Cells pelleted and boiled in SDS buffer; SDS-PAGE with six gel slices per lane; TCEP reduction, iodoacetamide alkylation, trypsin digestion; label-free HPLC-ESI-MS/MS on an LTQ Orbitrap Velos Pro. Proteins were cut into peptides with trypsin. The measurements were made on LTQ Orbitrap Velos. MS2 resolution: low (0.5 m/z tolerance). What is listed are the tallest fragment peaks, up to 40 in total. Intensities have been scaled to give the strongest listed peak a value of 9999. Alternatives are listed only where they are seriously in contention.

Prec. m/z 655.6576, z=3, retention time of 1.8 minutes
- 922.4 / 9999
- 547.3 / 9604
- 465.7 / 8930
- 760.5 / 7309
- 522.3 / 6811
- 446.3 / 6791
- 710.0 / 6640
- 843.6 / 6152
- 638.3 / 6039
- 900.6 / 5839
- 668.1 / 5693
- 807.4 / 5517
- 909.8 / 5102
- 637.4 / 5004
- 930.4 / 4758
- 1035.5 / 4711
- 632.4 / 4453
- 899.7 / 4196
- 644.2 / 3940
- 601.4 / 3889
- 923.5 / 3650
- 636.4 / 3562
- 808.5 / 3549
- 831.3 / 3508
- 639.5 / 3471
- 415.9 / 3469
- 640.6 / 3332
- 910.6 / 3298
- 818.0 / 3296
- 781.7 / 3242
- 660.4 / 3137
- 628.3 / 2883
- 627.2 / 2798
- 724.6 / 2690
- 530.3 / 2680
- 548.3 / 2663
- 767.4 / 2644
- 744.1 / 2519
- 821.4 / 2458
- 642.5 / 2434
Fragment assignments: y4 = 446.3; y5 +T = 547.3; y6 +L = 660.4; y7 +F = 807.4; y8 +D = 922.4; y9 +L = 1035.5; y13^2 = 744.1; b7 = 831.3; b8 +V = 930.4; b8^2 = 465.7; b9^2 +L = 522.3; b12^2 +DFL = 710.0; b13^2 +T = 760.5; b14^2 +D = 818.0; b16^2 +LA = 909.8; y5-NH3 = 530.3; y5 M+1 = 548.3; y7 M+1 = 808.5; y8 M+1 = 923.5
Peptide call: M[Dioxidation]AENPQQVLDFLTDLAK (80%)